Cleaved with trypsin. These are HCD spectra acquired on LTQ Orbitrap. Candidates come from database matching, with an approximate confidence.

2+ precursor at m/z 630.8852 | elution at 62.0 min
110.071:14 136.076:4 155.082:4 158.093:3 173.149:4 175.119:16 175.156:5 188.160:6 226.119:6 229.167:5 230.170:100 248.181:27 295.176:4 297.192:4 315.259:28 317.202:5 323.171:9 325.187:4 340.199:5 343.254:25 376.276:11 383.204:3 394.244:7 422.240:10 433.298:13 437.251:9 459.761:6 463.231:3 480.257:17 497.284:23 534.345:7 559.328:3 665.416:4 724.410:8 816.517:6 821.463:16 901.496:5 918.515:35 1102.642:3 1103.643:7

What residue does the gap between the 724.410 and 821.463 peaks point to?
The spacing comes out at 97.053. That corresponds to proline (P), residue mass 97.053.

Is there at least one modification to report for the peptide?
Yes, this peptide has a TMT 6/10/11-plex tag on the N-terminus.

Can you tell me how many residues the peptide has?
It has 11 residues.

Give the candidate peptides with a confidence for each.
(tmt)-LPPGAVPPGAR (prob. 0.99)

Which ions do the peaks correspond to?
230.170 tag ion, 918.515 y10, 315.259 a1, 343.254 b1, 497.284 y5, 480.257 y5-NH3, 175.119 y1, 821.463 y9, 422.240 internal PPGAV, 323.171 internal PPGA, 724.410 y8, 226.119 internal PGA, 459.761 y10(2+), 901.496 y10-NH3, 665.416 b5, 325.187 internal PGAV, 383.204 y4-NH3, 158.093 y1-NH3